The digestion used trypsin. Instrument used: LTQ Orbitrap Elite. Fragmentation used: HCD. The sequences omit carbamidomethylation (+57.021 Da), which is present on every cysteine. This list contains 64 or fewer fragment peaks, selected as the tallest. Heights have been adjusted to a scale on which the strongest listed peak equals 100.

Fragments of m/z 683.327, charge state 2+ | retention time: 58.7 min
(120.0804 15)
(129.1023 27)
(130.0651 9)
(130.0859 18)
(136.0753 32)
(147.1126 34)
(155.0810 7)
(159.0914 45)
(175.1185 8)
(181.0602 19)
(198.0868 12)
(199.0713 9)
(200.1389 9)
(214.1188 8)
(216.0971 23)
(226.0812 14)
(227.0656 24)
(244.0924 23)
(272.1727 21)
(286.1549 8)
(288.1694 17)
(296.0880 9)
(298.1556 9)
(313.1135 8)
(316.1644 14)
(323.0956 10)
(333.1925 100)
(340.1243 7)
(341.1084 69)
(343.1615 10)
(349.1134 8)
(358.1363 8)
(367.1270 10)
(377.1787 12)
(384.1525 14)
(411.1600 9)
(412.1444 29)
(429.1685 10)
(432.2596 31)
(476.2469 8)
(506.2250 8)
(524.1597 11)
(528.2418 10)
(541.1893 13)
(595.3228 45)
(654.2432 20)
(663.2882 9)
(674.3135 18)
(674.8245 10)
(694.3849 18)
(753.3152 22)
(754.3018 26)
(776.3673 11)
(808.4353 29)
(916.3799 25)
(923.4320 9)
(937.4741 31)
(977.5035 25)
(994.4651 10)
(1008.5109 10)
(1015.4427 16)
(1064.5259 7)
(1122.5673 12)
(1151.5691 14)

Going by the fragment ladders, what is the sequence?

A neutral mass of 1364.639 Da follows from the precursor at m/z 683.327 with charge 2+.

With water plus a proton (19.018) as the starting point, the y ladder from the C-terminus reads:
y1 147.1126: +128.0948 = K
y2 333.1925: +186.0799 = W
y3 432.2596: +99.0671 = V
y4 595.3228: +163.0632 = Y
y5 694.3849: +99.0621 = V
y6 808.4353: +114.0504 = N
y7 937.4741: +129.0388 = E
y8 1008.5109: +71.0368 = A
y9 1122.5673: +114.0564 = N
MH+ minus the last y ion: 243.08 = a gap that could be D + Q, or E + N

Beginning at a proton (1.007), read the b ions from the N-terminus:
b2 244.0924: +243.0851 = a gap that could be D + Q, or E + N, or G + W
b3 358.1363: +114.0439 = N
b4 429.1685: +71.0322 = A

So far the sequence reads (243.0851 Da)NAENVYVWK, with masses in place of the unread parts.

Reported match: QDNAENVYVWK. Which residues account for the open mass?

QD accounts for the 243.0851 gap (calc. 243.086).
Its calculated mass is 1364.636 Da, and the precursor gives 1364.639.

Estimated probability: 99%
Peak annotations:
y1-H2O 129.1023
y1-NH3 130.0859
imm. Y 136.0753
y1 147.1126
imm. W 159.0914
internal-NV 214.1188
a2 216.0971
b2-H2O 226.0812
b2-NH3 227.0656
b2 244.0924
internal-VW 286.1549
y2-NH3 316.1644
y2 333.1925
b3-H2O 340.1243
b3-NH3 341.1084
internal-ENV 343.1615
b3 358.1363
internal-NVY 377.1787
b4-H2O 411.1600
b4-NH3 412.1444
b4 429.1685
y3 432.2596
internal-NVYV 476.2469
internal-ENVY 506.2250
b5-NH3 541.1893
y4 595.3228
b6-H2O 654.2432
prec-H2O^2 674.3135
y5 694.3849
b7-H2O 753.3152
b7-NH3 754.3018
y6 808.4353
b8-H2O 916.3799
y7 937.4741
y8 1008.5109
b9-H2O 1015.4427
y9 1122.5673